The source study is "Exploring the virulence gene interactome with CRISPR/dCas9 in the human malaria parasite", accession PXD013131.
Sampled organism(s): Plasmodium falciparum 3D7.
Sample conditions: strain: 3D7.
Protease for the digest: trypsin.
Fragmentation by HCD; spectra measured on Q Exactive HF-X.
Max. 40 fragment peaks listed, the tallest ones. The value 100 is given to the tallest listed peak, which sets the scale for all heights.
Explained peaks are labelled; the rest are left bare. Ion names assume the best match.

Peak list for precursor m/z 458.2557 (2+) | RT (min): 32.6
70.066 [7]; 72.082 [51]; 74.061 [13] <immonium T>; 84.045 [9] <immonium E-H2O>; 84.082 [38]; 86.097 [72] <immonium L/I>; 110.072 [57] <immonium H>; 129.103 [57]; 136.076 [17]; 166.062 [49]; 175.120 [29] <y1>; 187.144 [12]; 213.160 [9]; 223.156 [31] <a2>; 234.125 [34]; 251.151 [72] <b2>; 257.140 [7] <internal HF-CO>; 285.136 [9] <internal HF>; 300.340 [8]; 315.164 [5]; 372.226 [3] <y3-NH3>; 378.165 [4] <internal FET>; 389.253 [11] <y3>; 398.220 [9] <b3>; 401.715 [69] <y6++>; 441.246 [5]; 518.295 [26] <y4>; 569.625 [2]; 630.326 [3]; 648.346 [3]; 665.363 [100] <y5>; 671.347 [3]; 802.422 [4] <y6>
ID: LHFETIR
Confidence in the match: very likely
Could also be: LHFETLR - long shot
Formula: C42H66N12O11; Calculated mass: 914.4974 Da; Error: -0.6 ppm; Matched intensity: 63%; Cleavages seen: 5 of 6; Observed mass: 914.497 Da; Stretches of unproven order: T5-I6